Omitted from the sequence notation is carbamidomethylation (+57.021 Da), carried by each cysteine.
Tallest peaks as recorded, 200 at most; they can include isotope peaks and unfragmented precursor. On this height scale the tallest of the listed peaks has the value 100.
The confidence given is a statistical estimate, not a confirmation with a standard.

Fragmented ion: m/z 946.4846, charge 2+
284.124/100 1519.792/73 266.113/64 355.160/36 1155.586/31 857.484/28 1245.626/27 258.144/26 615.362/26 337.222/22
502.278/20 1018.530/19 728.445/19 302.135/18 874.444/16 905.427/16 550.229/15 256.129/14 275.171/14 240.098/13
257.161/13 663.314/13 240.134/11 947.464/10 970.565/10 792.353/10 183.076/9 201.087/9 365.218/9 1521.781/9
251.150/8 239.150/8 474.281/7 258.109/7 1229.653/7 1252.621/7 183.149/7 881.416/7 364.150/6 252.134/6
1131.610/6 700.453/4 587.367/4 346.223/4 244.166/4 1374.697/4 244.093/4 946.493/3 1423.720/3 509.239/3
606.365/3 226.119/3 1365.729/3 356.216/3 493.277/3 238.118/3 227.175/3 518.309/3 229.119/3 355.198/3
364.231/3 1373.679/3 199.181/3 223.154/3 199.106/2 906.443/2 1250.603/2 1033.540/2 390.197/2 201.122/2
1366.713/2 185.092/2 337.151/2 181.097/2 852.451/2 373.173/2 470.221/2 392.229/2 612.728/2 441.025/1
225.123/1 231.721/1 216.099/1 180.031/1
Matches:
* [Acetyl]-GTTAPGPIHLLELCDQK	0.99
Modifications: acetylation on the N-terminus; Molecular formula: C82H134N22O27S; Monoisotopic mass: 1890.9509 Da; Error: +2.0 ppm; Bonds covered: 13 of 16; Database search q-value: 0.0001; Neutral mass: 1890.955 Da; Order not shown by the fragments: G1-T2, P7-I8, Q16-K17
Peak annotations: 275.171 y2 | 390.197 y3 | 550.229 y4 | 663.314 y5 | 792.353 y6 | 905.427 y7 | 1018.530 y8 | 1155.586 y9 | 1365.729 y11 | 1519.792 y13 | 201.087 b2 | 302.135 b3 | 373.173 b4 | 470.221 b5 | 874.444 b9 | 1229.653 b12 | 257.161 y2-H2O | 258.144 y2-NH3 | 183.076 b2-H2O | 284.124 b3-H2O | 355.160 b4-H2O | 509.239 b6-H2O | 199.181 int(LL-CO) | 216.099 int(DQ-CO) | 223.154 int(IH-CO) | 226.119 int(APG) | 227.175 int(LL) | 244.093 int(DQ) | 251.150 int(IH) | 252.134 int(PGP) | 356.216 int(LLE) | 365.218 int(PGPI) | 493.277 int(HLLE) | 502.278 int(PGPIH) | 615.362 int(PGPIHL)

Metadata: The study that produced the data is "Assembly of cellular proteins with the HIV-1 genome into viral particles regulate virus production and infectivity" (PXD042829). Sample species: Homo sapiens. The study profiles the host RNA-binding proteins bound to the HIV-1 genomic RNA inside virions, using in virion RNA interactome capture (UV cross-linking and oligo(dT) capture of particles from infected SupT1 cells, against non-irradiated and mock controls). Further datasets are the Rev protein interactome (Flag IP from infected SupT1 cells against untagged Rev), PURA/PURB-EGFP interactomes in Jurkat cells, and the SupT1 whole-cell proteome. Conditions of this sample: strain: SupT1; material: whole-cell lysate; dataset: whole-cell proteome. The digesting enzyme was trypsin. The measurements were made on Q Exactive. Fragments with a clear isotope pattern were recalculated as singly charged ions.